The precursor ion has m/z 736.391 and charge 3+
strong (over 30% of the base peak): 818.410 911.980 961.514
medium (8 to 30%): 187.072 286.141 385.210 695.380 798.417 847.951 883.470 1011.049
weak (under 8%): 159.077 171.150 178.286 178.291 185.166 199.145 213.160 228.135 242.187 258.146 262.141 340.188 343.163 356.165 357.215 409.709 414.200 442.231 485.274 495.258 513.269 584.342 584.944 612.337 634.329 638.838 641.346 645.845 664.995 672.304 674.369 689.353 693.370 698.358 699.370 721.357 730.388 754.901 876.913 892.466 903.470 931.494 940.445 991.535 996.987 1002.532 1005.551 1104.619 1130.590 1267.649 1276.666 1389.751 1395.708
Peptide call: GEVVGAVSIQHQALPSC(cam)LVDK [almost certain, 99%]
Monoisotopic mass: 2206.1416 Da
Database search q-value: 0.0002
Source protein: HTH-type transcriptional regulator ArgP (argP, P0A8S3)
Species: Escherichia coli
Observed mass: 2206.151 Da
Stretches of unproven order: G1-E2, C17-V19, D20-K21
Identified fragments: 911.98 (y17++), 961.51 (y18++), 818.41 (y7), 286.14 (b3), 798.42 (y14++), 847.95 (y15++), 883.47 (y16++), 187.07 (b2), 1011.05 (y19++), 385.21 (b4), 695.38 (b14++), 1002.53 (y9), 754.90 (y13++), 931.49 (y8), 513.27 (b6), 357.22 (a4), 258.15 (a3), 674.37 (y19+++), 638.84 (b13++), 409.71 (y7++), 634.33 (y5), 1267.65 (y11), 159.08 (a2), 612.34 (b7), 171.15 (internal VV-CO), 730.39 (parent-H2O+++), 262.14 (y2), 903.47 (y17-NH3++), 1130.59 (y10), 698.36 (y12++), 641.35 (y18+++), 1389.75 (b14), 442.23 (b5), 199.15 (internal VV), 1395.71 (y12), 672.30 (internal PSC(cam)LVD), 689.35 (y12-H2O++), 1276.67 (b13), 699.37 (b8), 213.16 (internal LV), 485.27 (a6), 495.26 (b6-H2O), 721.36 (y6), 228.14 (internal VGA), 185.17 (internal LV-CO), 584.34 (a7)

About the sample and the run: The biological source of the sample is Escherichia coli. The sample: fraction: peptide SEC fraction 8. Digest: trypsin. These are HCD spectra acquired on Orbitrap Fusion Lumos.